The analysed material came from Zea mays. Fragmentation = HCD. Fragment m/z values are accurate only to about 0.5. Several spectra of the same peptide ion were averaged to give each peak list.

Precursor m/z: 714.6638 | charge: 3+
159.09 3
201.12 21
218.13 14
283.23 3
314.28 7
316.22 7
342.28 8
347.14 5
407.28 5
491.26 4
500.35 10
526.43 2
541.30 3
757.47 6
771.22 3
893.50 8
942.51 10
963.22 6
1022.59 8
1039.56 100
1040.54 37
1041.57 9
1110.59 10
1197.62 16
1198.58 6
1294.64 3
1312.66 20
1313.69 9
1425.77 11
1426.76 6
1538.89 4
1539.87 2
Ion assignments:
- 757.47: y6
- 942.51: y8
- 1039.56: y9
- 1110.59: y10
- 1197.62: y11
- 1312.66: y12
- 1425.77: y13
- 1538.89: y14
- 963.22: y18^2+
- 218.13: b2
- 491.26: b5
- 1022.59: y9-17
- 1294.64: y12-18
- 201.12: b2-17
- 1040.54: y9 13C
- 1198.58: y11 13C
- 1313.69: y12 13C
- 1426.76: y13 13C
- 1539.87: y14 13C
Best candidate: GC[+57.0215]DASILLDSAPGQQHDTEK (confident)
Elemental formula: C87H140N26O35S; Calculated mass: 2140.9695 Da; Bond coverage: 10 of 19; Order not shown by the fragments: G1-C2, D3-S5, G13-Q14, Q15-K20